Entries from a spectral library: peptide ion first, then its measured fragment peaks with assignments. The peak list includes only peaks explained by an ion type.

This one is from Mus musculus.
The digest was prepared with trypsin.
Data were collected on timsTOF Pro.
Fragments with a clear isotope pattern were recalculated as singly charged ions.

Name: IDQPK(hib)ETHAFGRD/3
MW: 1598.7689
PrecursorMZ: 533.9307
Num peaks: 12
244.093 1 DQ internal
402.191 2 y7^2
415.207 2 y10^3
565.271 3 y5
573.772 2 y9^2
668.361 2 b5
702.327 3 y6
1243.609 73 y10
1353.648 16 y11-H2O
1371.672 23 y11
1486.693 48 y12
1599.779 100 precursor
How sure: 0.90

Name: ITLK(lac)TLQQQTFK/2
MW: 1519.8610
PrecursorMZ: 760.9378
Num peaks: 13
328.222 4 b3
523.293 2 y4
528.339 6 b4
633.334 1 y5-H2O
651.346 10 y5
751.935 5 precursor-H2O^2
779.406 11 y6
875.472 1 y7-NH3
892.485 7 y7
993.537 24 y8
998.587 1 b8
1374.753 1 b11
1520.860 100 precursor
How sure: 0.90